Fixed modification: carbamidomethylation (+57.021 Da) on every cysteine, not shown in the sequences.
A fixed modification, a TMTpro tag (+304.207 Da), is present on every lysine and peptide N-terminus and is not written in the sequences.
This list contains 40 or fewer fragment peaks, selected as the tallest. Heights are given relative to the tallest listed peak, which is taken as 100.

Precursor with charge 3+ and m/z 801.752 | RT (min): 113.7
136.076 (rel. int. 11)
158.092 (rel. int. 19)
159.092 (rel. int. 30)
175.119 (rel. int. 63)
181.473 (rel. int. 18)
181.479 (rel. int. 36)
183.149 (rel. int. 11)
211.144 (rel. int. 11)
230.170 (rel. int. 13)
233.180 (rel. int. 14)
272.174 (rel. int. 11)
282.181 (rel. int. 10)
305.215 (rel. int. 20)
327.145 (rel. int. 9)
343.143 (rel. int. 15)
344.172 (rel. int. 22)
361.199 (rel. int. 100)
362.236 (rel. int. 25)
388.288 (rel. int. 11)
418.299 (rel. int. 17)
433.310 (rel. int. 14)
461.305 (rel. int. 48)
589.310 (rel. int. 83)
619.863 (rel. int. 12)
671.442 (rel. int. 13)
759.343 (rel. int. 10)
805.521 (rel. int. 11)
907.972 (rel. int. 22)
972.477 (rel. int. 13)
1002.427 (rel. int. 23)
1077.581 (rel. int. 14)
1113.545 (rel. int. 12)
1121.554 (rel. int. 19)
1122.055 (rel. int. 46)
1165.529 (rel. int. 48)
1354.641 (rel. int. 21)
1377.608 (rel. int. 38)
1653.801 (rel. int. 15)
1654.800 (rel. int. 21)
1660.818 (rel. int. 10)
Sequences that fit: {"GVPLAQRPDSCTLDVEWR": 0.90}
Monoisotopic mass: 2402.2337 Da | Explained intensity: 61% | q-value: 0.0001 | Source protein: Plexin-B1 (Plxnb1, Q8CJH3) | Measured neutral mass: 2402.234 Da | Residues the ladder does not order: P3-L4, A5-R7, P8-D9, S10-D14, V15-E16
Matched peaks:
136.076 (rel. int. 11) (unknown)
158.092 (rel. int. 19) (y1-NH3)
159.092 (rel. int. 30) (W immonium)
175.119 (rel. int. 63) (y1)
181.473 (rel. int. 18) (unknown)
181.479 (rel. int. 36) (unknown)
183.149 (rel. int. 11) (int(PL-CO))
211.144 (rel. int. 11) (int(PL))
230.170 (rel. int. 13) (unknown)
233.180 (rel. int. 14) (unknown)
272.174 (rel. int. 11) (unknown)
282.181 (rel. int. 10) (int(PLA))
305.215 (rel. int. 20) (tag ion)
327.145 (rel. int. 9) (unknown)
343.143 (rel. int. 15) (unknown)
344.172 (rel. int. 22) (y2-NH3)
361.199 (rel. int. 100) (y2)
362.236 (rel. int. 25) (b1)
388.288 (rel. int. 11) (unknown)
418.299 (rel. int. 17) (unknown)
433.310 (rel. int. 14) (a2)
461.305 (rel. int. 48) (b2)
589.310 (rel. int. 83) (y4)
619.863 (rel. int. 12) (b9^2+)
671.442 (rel. int. 13) (b4)
759.343 (rel. int. 10) (unknown)
805.521 (rel. int. 11) (unknown)
907.972 (rel. int. 22) (b14^2+)
972.477 (rel. int. 13) (unknown)
1002.427 (rel. int. 23) (unknown)
1077.581 (rel. int. 14) (unknown)
1113.545 (rel. int. 12) (unknown)
1121.554 (rel. int. 19) (unknown)
1122.055 (rel. int. 46) (unknown)
1165.529 (rel. int. 48) (y9)
1354.641 (rel. int. 21) (unknown)
1377.608 (rel. int. 38) (y11)
1653.801 (rel. int. 15) (unknown)
1654.800 (rel. int. 21) (unknown)
1660.818 (rel. int. 10) (unknown)

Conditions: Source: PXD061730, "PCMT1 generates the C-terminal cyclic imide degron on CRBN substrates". Organisms in this study: Homo sapiens and Mus musculus. Experimental condition: run type: fraction series; material: hippocampus; tmt channels: wild type and Crbn knockout mice (4 each); fraction: 7. Digestion enzyme: trypsin. Instrument and fragmentation method: Orbitrap Eclipse, HCD.